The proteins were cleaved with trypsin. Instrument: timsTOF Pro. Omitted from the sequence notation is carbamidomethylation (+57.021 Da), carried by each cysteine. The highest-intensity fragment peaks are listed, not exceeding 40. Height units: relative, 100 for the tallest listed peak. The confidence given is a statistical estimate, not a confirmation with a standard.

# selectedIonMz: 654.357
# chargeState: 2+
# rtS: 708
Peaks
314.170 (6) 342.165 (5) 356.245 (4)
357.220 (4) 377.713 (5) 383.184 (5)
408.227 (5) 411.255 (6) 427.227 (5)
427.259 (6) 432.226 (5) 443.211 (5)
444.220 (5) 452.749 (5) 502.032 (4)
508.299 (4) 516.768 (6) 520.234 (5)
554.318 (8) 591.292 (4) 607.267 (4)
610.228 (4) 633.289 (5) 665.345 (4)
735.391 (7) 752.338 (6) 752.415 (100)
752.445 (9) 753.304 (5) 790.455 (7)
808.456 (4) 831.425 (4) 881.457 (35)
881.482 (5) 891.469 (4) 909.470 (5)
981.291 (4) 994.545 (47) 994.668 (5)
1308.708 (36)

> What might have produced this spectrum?
#1 AEILEPFHPVR (prob. 99%)

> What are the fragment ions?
[(508.30, "y4"), (752.42, "y6 +PF"), (881.46, "y7 +E"), (994.55, "y8 +L"), (554.32, "y9^2+ +I"), (314.17, "b3 +AEI"), (427.26, "b4 +L"), (735.39, "y6-NH3"), (432.23, "y7-H2O^2+")]

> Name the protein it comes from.
NADH dehydrogenase [ubiquinone] 1 subunit C2 (Ndufc2, Q9CQ54), residues 110 to 120.

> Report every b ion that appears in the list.
b3 and b4.

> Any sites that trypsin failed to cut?
No.

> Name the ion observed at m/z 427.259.
Ion: b4. m/z: 427.259. Corresponds to the first 4 residues (AEIL), charge 1+.